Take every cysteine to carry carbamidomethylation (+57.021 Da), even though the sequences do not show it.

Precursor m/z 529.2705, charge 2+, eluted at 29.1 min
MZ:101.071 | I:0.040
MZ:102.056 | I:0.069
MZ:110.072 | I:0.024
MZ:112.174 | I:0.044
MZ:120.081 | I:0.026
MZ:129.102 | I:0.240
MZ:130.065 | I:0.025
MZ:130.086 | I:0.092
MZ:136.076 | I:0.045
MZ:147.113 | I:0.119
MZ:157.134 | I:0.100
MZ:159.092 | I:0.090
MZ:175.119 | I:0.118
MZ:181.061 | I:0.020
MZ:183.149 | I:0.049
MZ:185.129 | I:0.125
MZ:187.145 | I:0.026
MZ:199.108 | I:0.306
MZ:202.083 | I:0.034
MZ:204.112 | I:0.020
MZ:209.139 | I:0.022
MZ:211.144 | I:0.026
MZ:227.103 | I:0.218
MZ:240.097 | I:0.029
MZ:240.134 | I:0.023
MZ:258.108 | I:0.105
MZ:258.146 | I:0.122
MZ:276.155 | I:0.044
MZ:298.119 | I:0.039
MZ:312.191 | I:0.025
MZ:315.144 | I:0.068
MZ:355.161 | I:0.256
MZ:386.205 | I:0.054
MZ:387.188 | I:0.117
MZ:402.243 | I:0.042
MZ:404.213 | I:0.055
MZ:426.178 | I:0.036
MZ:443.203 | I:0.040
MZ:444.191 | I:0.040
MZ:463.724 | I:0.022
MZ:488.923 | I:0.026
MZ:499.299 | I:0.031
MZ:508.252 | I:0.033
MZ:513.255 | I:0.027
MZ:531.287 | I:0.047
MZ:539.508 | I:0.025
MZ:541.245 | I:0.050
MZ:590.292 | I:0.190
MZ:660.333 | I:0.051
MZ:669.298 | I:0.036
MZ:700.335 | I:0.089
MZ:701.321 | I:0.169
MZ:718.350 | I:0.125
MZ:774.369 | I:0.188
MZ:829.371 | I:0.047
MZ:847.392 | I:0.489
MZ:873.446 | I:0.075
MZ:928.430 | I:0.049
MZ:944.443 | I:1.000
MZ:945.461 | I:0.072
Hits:
1. IPEQWQEK | high
PTMs: none
Formula: C48H72N12O15
Calculated mass: 1056.5240 Da
Error: +2.3 ppm
Precursor neutral mass: 1056.526 Da
Stretches of unproven order: none
Fragment assignments: y7 944.443, y6 847.392, int. PE-28 199.108, int. PEQ 355.161, y1-18 129.102, int. PE 227.103, y4 590.292, y5-17 701.321, y5 718.350, y2-18 258.146, y1 147.113, y3-17 387.188, int. EQ 258.108, y1-17 130.086, imm W 159.092, y5-18 700.335, imm E 102.056, int. QW 315.144, y3 404.213, y3-18 386.205, a2 183.149, y2 276.155, imm Q 101.071, int. QWQ 443.203, int. PEQWQ 669.298, int. EQ-18 240.097, b2 211.144, a3 312.191, y7-18^2+ 463.724

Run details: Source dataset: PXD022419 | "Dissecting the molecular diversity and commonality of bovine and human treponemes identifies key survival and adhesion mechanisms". Recorded for this sample: organism: Treponema pedis; material: cell pellet. Proteins were digested with trypsin. Data acquired on Q Exactive.